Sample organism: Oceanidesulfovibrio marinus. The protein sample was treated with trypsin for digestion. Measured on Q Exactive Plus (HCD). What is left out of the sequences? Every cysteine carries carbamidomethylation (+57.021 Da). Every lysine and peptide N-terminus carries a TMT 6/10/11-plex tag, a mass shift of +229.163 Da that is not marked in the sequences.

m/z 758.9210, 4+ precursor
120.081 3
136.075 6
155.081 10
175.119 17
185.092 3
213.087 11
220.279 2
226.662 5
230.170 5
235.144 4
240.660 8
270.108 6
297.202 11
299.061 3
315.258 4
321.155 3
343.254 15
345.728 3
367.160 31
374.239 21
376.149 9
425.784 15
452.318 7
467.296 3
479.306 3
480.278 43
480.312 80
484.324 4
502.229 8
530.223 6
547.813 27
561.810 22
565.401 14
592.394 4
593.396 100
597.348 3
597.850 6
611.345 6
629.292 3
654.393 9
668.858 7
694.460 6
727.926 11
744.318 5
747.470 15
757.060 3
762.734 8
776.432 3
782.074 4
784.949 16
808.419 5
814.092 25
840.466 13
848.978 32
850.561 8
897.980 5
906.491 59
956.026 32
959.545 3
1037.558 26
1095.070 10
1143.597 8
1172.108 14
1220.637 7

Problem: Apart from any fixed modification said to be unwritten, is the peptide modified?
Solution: The answer is no.

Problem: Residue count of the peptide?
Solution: Peptide length = 24 residues.

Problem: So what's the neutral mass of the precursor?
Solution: Evaluating 4 × (m/z − 1.00728) gives 3031.655 Da.

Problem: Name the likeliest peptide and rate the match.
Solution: LHLPGPDYVDQNFLQTDRPIPVIR (99%)

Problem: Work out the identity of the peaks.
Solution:
ion	m/z
y1	175.119
y4	484.324
y6	694.460
y7	850.561
y7²⁺	425.784
y10²⁺	597.850
y11²⁺	654.393
y12²⁺	727.926
y13²⁺	784.949
y14²⁺	848.978
y15²⁺	906.491
y16²⁺	956.026
y17²⁺	1037.558
y18²⁺	1095.070
y19²⁺	1143.597
y19³⁺	762.734
y20²⁺	1172.108
y21²⁺	1220.637
y21³⁺	814.092
b1	343.254
b2	480.312
b2²⁺	240.660
b3	593.396
b3²⁺	297.202
b4²⁺	345.728
b5	747.470
b5²⁺	374.239
b7	959.545
b7²⁺	480.278
b8²⁺	561.810
b9²⁺	611.345
b10²⁺	668.858
y4-NH3	467.296
y13-NH3²⁺	776.432
y14-NH3²⁺	840.466
y15-NH3²⁺	897.980
a1	315.258
a2	452.318
a3	565.401
internal PG	155.081
internal PD-CO	185.092
internal PD	213.087
internal GPD	270.108
internal PGPD	367.160
internal PDY	376.149
internal PGPDY	530.223
internal PGPDYV	629.292
imm F	120.081
imm Y	136.075
intact tag	230.170

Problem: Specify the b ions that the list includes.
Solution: b1, b2, b3, b4, b5, b7, b8, b9 and b10.

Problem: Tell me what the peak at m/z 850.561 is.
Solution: m/z 850.561: y7, the last 7 residues (RPIPVIR), charge 1+.